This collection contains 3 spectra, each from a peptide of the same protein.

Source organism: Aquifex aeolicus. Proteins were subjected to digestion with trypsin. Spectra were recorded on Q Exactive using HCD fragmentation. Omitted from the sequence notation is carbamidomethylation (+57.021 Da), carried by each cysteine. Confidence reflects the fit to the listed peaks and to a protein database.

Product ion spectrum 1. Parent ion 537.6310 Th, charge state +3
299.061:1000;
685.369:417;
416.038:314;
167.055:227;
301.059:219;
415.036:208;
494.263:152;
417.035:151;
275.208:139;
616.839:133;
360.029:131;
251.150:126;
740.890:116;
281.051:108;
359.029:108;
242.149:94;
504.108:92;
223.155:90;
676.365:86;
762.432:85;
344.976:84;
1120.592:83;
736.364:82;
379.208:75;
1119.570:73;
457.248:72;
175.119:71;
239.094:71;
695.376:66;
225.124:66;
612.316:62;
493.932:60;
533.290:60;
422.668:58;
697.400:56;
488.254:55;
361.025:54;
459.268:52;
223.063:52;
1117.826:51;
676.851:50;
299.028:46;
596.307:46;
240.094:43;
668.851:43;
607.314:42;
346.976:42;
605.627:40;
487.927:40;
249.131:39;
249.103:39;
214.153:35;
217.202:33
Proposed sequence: IQHIDELTKEEKK
How sure: almost certain, 99%
Also possible: none
Peak identities: y2 +KK at 275.21, y4 +EE at 533.29, y6 +TK at 762.43, y9 +DEL at 1119.57, y10++ +I at 616.84, y11++ +H at 685.37, y11+++ at 457.25, b2 +IQ at 242.15, b3 +H at 379.21, b5 +ID at 607.31, b6 +E at 736.36, b11++ at 668.85, y8-NH3++ at 494.26, y11-H2O++ at 676.37, y11-NH3++ at 676.85, y12-NH3++ at 740.89, b2-NH3 at 225.12, a2 at 214.15

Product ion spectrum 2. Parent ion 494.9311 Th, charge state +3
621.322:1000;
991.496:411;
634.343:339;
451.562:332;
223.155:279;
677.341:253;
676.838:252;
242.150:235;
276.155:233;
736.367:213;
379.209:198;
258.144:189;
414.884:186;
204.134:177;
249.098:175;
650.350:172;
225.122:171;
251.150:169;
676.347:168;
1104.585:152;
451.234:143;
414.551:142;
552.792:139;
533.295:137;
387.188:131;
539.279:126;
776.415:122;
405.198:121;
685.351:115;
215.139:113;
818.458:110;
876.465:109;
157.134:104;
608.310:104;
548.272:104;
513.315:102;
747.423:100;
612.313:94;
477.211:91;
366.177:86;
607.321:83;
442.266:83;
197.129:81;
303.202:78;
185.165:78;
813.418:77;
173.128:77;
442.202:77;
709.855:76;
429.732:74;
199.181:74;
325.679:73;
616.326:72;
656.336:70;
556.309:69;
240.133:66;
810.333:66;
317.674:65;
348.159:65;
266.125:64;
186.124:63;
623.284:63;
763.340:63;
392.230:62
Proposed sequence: IQHIDELTKEEK
How sure: almost certain, 99%
Also possible: none
Peak identities: y2 +EK at 276.16, y3 +E at 405.20, y4 +K at 533.30, y5 +T at 634.34, y5++ at 317.67, y6 +L at 747.42, y7 +E at 876.47, y8 +D at 991.50, y9 +I at 1104.59, y9++ at 552.79, y10++ +H at 621.32, y10+++ at 414.55, y11++ +Q at 685.35, b2 +IQ at 242.15, b3 +H at 379.21, b5 +ID at 607.32, b6 +E at 736.37, y2-H2O at 258.14, y3-H2O at 387.19, y5-H2O at 616.33, y7-H2O++ at 429.73, y10-H2O++ at 612.31, y11-H2O++ at 676.35, y11-NH3++ at 676.84, b2-NH3 at 225.12, int LT-H2O at 197.13, int LT at 215.14, int HI-CO at 223.16, int HI at 251.15, int QH at 266.13, int HID at 366.18, y10+++ 13C at 414.88, y11-NH3++ 13C at 677.34
Probably co-isolated: KALENPENHKYPSYVGK (4+, m/z 494.26): y2 at 204.13, y3 at 303.20, b4 at 442.27, b5 at 556.31, y6 at 650.35, y7 at 813.42

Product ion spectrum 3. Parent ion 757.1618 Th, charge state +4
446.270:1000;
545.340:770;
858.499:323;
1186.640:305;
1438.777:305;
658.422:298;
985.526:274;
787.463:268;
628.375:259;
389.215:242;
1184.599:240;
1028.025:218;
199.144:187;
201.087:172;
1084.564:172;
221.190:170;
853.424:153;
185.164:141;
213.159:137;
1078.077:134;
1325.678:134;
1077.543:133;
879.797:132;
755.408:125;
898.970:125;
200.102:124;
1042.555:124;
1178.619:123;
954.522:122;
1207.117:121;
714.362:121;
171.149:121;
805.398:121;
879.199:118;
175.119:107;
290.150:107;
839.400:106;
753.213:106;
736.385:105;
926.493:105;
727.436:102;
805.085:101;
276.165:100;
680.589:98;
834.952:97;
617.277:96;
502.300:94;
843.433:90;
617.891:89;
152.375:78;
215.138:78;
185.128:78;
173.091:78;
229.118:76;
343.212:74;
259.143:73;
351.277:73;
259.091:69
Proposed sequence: AAFVIVYREEFLKTEEEIAELVGLTR
How sure: almost certain, 99%
Also possible: none
Peak identities: y1 +R at 175.12, y2 +T at 276.17, y4 +GL at 446.27, y5 +V at 545.34, y6 +L at 658.42, y7 +E at 787.46, y8 +A at 858.50, y25+++ at 985.53, b3 +AAF at 290.15, b4 +V at 389.22, b5 +I at 502.30, b10 at 1178.62, b11 +F at 1325.68, b12 +L at 1438.78, b15++ +KTE at 898.97, b17++ +EE at 1028.03, b18++ +I at 1084.56, b20++ +AE at 1184.60, b23+++ +LVG at 879.80, y2-NH3 at 259.14, int AE-CO at 173.09, int IA at 185.13, int VI-CO at 185.16, int AE at 201.09, int VI at 213.16, int LT at 215.14, int EE at 259.09

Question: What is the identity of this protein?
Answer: Bacterio-opsin activator (aq_2056, O67839).

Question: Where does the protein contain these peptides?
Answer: AAFVIVYREEFLKTEEEIAELVGLTR (48-73), IQHIDELTKEEK (91-102), IQHIDELTKEEKK (91-103).

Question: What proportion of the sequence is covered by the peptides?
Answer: The peptides cover 39 of the 211 residues, i.e. 18%.